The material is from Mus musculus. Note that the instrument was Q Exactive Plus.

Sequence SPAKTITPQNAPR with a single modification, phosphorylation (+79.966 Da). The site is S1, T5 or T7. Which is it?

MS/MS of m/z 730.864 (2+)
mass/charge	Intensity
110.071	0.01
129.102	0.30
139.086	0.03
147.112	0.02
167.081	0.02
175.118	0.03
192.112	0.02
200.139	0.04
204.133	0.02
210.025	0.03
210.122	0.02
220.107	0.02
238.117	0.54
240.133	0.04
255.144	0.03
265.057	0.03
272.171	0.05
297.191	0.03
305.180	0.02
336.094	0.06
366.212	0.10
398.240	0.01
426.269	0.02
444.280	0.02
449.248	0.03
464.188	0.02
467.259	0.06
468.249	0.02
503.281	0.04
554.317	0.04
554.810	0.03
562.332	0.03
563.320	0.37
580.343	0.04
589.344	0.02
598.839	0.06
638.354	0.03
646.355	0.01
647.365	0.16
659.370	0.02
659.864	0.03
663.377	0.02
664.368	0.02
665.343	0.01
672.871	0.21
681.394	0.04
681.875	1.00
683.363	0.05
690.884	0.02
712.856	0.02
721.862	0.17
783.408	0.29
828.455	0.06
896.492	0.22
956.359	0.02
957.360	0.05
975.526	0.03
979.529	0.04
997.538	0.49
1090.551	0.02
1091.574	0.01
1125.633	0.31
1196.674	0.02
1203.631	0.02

The modification is located at S1, i.e. S(ph)PAKTITPQNAPR. S1, not T5, is consistent with y10++ at 563.320, y9 at 997.538 and y10 at 1125.633. y10++ at 563.320, y9 at 997.538 and y10 at 1125.633 can be matched with the modification on S1, but not with it on T7.

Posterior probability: 0.99
Assigned peaks:
- parent-H3PO4++, 681.875
- b3-H3PO4, 238.117
- y9, 997.538
- y10++, 563.320
- y10, 1125.633
- y7, 783.408
- y8, 896.492
- parent-H2O++, 721.862
- y12++, 647.365
- b4-H3PO4, 366.212
- b5-H3PO4, 467.259
- b3, 336.094
- y11++, 598.839
- y2, 272.171
- b6-H3PO4, 580.343
- y9-H2O, 979.529
- int AK, 200.139
- b7-H3PO4, 681.394
- y10-H2O++, 554.317
- b2, 265.057
- y10-NH3++, 554.810
- y2-NH3, 255.144
- int PAK, 297.191
- y1, 175.118
- y12-H2O++, 638.354
- y11, 1196.674
- b2-H3PO4, 167.081
- b4, 464.188
- int KTIT, 444.280
- b11-H3PO4, 1091.574
- int PAKT, 398.240